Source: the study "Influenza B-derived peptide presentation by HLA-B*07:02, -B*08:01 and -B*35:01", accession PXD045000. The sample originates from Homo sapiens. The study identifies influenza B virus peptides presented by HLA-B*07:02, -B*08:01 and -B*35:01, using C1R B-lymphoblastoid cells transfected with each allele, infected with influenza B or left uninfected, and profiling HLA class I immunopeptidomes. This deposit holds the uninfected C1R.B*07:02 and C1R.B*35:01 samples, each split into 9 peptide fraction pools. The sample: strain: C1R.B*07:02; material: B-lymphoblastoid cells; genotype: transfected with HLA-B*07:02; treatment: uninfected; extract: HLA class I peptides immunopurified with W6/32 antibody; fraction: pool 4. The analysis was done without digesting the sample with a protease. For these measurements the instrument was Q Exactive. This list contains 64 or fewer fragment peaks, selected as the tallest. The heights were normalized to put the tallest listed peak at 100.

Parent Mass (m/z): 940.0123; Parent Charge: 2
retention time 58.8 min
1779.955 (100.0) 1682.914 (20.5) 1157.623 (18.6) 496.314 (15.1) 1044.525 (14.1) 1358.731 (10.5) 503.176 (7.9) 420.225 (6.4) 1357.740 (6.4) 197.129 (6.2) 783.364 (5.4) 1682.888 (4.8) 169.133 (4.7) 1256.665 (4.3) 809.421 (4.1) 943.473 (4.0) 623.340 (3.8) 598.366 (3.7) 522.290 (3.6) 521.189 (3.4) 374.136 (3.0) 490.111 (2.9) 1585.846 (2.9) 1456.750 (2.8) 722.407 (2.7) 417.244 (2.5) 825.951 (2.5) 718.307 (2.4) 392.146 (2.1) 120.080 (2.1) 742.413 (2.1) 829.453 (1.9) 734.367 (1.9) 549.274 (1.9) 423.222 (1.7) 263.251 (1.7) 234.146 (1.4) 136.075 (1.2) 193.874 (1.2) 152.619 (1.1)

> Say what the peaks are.
m/z 417.244: y3 +LRE
m/z 742.413: y6 +PVE
m/z 829.453: y7 +S
m/z 943.473: y8 +N
m/z 1044.525: y9 +T
m/z 1157.623: y10 +L
m/z 1256.665: y11 +V
m/z 1357.740: y12 +T
m/z 1585.846: y14 +EV
m/z 1682.888: y15 +P
m/z 1779.955: y16 +P
m/z 197.129: b2 +VP
m/z 423.222: b4 +PE
m/z 522.290: b5 +V
m/z 623.340: b6 +T
m/z 722.407: b7 +V
m/z 169.133: a2

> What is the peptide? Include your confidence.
{"VPPEVTVLTNSPVELRE": "99%"}

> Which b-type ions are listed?
b2, b4, b5, b6 and b7.

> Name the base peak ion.
The ion y16 gives the peak at m/z 1779.955; it corresponds to the last 16 residues (PPEVTVLTNSPVELRE), charge 1+.

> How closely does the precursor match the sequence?
m/z calculated: 940.0122. Resulting error: +0.1 ppm.

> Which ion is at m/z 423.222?
That peak, m/z 423.222, is b4: the first 4 residues (VPPE), charge 1+.